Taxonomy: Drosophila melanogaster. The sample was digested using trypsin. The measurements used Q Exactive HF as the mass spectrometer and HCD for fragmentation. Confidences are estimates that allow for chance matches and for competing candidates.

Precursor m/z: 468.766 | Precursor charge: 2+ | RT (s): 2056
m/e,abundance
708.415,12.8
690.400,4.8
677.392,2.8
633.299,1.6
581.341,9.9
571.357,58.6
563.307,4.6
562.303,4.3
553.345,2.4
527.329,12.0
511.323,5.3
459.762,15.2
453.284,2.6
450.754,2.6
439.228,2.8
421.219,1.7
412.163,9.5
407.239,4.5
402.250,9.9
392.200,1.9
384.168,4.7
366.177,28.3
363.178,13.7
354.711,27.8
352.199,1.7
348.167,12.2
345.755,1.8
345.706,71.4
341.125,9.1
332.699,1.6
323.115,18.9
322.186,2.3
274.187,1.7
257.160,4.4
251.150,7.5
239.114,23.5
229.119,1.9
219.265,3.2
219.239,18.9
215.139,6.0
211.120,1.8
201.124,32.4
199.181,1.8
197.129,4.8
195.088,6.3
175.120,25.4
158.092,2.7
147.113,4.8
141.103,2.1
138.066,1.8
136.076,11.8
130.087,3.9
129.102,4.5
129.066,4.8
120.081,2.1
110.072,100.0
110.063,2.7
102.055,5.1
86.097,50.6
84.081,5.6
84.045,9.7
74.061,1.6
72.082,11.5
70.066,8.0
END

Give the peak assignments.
{"175.12": "y1 +R", "274.19": "y2 +V", "571.36": "y5 +TPV", "708.42": "y6 +H", "354.71": "y6++", "229.12": "b2 +DL", "366.18": "b3 +H", "158.09": "y1-NH3", "257.16": "y2-NH3", "453.28": "y4-NH3", "553.35": "y5-H2O", "690.40": "y6-H2O", "345.71": "y6-H2O++", "402.25": "y7-H2O++", "348.17": "b3-H2O", "201.12": "a2", "459.76": "precursor-H2O++", "197.13": "int(PV)", "211.12": "int(HT-CO)", "239.11": "int(HT)", "251.15": "int(LH)", "352.20": "int(LHT)", "70.07": "P immonium", "72.08": "V immonium", "74.06": "T immonium", "86.10": "L/I immonium", "110.07": "H immonium"}

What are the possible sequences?
DLHTPVVR - 90%

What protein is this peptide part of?
Uncharacterized protein CG45076 (CG45076, C0HK92), residues 217 to 224.

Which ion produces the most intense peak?
m/z: 110.072 | Ion: H immonium | Description: the immonium ion of histidine

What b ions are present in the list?
b2 and b3.

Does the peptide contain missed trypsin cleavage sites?
None.